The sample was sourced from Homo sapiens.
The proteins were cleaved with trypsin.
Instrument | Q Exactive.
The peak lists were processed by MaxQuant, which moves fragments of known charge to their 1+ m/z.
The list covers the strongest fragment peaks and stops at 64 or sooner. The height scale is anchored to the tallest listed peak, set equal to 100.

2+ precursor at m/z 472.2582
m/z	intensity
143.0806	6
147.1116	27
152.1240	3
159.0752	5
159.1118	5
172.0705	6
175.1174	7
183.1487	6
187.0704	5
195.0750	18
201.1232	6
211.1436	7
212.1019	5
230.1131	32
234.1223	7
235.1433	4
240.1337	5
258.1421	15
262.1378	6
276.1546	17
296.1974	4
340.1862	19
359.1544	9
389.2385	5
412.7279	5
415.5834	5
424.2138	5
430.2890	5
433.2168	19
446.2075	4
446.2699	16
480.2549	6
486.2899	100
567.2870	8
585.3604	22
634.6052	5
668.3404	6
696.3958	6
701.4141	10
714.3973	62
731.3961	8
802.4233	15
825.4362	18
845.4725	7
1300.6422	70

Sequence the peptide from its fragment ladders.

Given a precursor m/z of 472.2582 and a charge of 2+, the neutral mass equals 942.502 Da.

y ions: C-terminus first, starting mass water plus a proton (19.018):
y1 147.1116: +128.0938 = K
y2 276.1546: +129.0430 = E
y3 389.2385: +113.0839 = L/I
y4 486.2899: +97.0514 = P
y5 585.3604: +99.0705 = V
y6 714.3973: +129.0369 = E
Gap from the last y ion to MH+: 229.11 = tentatively Q + T, order unknown

The b ions, taken from the N-terminus, build up from a proton (1.007):
b2 230.1131: +229.1058 = tentatively Q + T, order unknown
b3 359.1544: +129.0413 = E

Result: [229.1058 Da]EVPLEK, incomplete where a mass is shown. I and L are not distinguished.

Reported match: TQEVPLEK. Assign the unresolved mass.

229.1058: TQ, 229.106 by calculation
The peptide's calculated mass is 942.502 Da.

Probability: 0.99
Annotated peaks:
| m/z | ion |
|---|---|
| 147.1116 | y1 |
| 276.1546 | y2 |
| 389.2385 | y3 |
| 486.2899 | y4 |
| 585.3604 | y5 |
| 714.3973 | y6 |
| 230.1131 | b2 |
| 359.1544 | b3 |
| 258.1421 | y2-H2O |
| 696.3958 | y6-H2O |
| 825.4362 | y7-NH3 |
| 412.7279 | y7-H2O^2+ |
| 212.1019 | b2-H2O |
| 183.1487 | internal-PL-CO |
| 211.1436 | internal-PL |
| 340.1862 | internal-PLE |